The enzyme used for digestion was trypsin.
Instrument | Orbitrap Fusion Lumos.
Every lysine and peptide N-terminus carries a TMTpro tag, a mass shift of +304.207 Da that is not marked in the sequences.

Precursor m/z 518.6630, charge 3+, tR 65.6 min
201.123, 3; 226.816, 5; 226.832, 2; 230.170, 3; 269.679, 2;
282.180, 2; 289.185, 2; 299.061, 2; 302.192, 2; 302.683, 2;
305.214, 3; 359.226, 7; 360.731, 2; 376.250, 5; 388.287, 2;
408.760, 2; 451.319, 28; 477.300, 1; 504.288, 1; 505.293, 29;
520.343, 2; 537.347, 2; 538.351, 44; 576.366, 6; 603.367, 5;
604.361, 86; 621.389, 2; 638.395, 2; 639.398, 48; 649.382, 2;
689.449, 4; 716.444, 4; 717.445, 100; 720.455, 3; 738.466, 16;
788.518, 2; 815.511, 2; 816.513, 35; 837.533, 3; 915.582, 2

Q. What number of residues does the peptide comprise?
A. The peptide is 9 residues long.

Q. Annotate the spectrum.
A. int VT at 201.123; y2++ at 269.679; intact tag at 305.214; y4-H2O++ at 360.731; b1+ at 376.250; y1+ at 451.319; a2+ at 477.300; b2+ at 505.293; y2-H2O+ at 520.343; y2+ at 538.351; a3+ at 576.366; b3+ at 604.361; y3-H2O+ at 621.389; y3+ at 639.398; a4+ at 689.449; b4+ at 717.445; y4-H2O+ at 720.455; y4+ at 738.466; a5+ at 788.518; b5+ at 816.513; y5+ at 837.533; b6+ at 915.582

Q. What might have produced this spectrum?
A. AEVLVVTSK
Reliability: secure

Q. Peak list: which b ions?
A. b1, b2, b3, b4, b5 and b6.

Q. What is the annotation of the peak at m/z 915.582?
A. m/z 915.582 is labelled b6+, which refers to the first 6 residues (AEVLVV), charge 1+.

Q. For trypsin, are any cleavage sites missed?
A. Zero missed sites.

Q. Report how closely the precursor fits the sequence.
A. Since the calculated m/z is 518.6635, the error works out to -0.9 ppm.